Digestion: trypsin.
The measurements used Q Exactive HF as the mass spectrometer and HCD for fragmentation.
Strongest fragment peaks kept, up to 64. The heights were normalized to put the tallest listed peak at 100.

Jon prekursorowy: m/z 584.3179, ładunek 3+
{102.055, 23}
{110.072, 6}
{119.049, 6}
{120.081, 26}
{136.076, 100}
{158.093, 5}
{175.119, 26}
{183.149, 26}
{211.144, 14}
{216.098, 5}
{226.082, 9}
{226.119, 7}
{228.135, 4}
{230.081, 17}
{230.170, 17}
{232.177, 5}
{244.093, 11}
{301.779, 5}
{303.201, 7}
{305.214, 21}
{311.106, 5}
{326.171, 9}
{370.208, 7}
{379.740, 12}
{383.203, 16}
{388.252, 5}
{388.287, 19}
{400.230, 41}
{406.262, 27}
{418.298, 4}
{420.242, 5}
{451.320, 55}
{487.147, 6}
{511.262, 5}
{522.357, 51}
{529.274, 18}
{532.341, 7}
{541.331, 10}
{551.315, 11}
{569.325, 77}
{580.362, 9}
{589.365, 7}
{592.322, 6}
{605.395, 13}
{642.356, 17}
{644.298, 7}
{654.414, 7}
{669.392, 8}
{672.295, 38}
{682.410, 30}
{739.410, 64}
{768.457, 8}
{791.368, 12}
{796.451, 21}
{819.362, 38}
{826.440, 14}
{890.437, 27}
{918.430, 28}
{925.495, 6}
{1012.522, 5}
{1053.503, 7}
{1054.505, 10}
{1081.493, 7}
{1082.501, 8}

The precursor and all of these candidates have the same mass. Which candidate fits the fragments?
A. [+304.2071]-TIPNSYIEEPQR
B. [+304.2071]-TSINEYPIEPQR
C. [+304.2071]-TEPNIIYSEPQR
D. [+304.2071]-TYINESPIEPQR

[+304.2071]-TYINESPIEPQR, labeled D. Matched b and y fragment ions: 4 for A, 8 for B, 4 for C and 13 for D.

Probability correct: 90%
Annotated peaks: imm E 102.055 | imm Y 136.076 | y1-NH3 158.093 | y1 175.119 | internal PI-CO 183.149 | internal PI 211.144 | internal NE-CO 216.098 | internal NE-H2O 226.082 | internal PQ 226.119 | internal IN 228.135 | internal NE 244.093 | tag ion 305.214 | y6++ 370.208 | y3-NH3 383.203 | y3 400.230 | b1 406.262 | y4-H2O 511.262 | y4 529.274 | a2 541.331 | b2-H2O 551.315 | b2 569.325 | y5 642.356 | a3 654.414 | b3 682.410 | y6 739.410 | a4 768.457 | b4 796.451 | y7 826.440 | b5 925.495 | b6 1012.522